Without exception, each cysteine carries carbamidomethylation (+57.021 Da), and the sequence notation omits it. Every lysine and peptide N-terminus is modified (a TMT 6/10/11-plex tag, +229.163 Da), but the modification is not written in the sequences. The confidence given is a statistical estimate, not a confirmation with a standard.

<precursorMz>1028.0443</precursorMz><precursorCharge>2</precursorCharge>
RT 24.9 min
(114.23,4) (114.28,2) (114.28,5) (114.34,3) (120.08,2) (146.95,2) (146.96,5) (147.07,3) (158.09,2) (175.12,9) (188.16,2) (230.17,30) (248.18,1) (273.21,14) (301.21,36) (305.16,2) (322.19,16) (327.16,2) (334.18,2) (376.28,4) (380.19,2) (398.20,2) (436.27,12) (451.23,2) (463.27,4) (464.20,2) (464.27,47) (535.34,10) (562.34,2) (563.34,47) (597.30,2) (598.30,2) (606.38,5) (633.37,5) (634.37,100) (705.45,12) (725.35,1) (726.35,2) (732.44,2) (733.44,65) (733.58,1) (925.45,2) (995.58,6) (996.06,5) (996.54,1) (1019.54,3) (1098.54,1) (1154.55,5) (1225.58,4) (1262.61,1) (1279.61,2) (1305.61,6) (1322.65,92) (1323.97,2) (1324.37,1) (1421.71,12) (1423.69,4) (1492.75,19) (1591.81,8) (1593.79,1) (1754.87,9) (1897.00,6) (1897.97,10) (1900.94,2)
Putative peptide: AYVAVPAGTAAQQFEFR
Match probability: 0.99
Chemical formula: C92[13C]4H144N23[15N]O26; Monoisotopic mass: 2054.0788 Da; Bonds covered: 13 of 16
Assignments:
- y(1), 175.12
- y(2), 322.19
- y(3), 451.23
- y(4), 598.30
- y(5), 726.35
- y(7), 925.45
- y(10), 1154.55
- y(11), 1225.58
- y(12), 1322.65
- y(13), 1421.71
- y(14), 1492.75
- y(15), 1591.81
- y(16), 1754.87
- b(1), 301.21
- b(2), 464.27
- b(3), 563.34
- b(4), 634.37
- b(5), 733.44
- y(1)-NH3, 158.09
- y(2)-NH3, 305.16
- y(12)-NH3, 1305.61
- a(1), 273.21
- a(2), 436.27
- a(3), 535.34
- a(4), 606.38
- a(5), 705.45
- PAGT internal, 327.16
- YVA internal, 334.18
- PAGTA internal, 398.20
- imm F, 120.08
- whole tag, 230.17

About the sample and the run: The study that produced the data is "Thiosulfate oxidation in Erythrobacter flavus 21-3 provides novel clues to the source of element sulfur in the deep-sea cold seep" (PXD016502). The origin of the sample is Qipengyuania flava. The study asks how the cold-seep bacterium Erythrobacter flavus 21-3, which lacks the Sox complex, oxidises thiosulfate and makes zero-valent sulfur. TMT proteomics compared cells grown in 2216E medium with or without 40 mM thiosulfate, harvested at 18 h and 36 h, in three biological replicates. Candidate genes were then tested with knockout mutants. Conditions of this sample: strain: 21-3; genome: CP032228; material: cells; genotype: wild type; medium: 2216E marine broth in artificial seawater. The peptides result from digestion with trypsin. Spectra were acquired by HCD fragmentation; the instrument was Q Exactive Plus.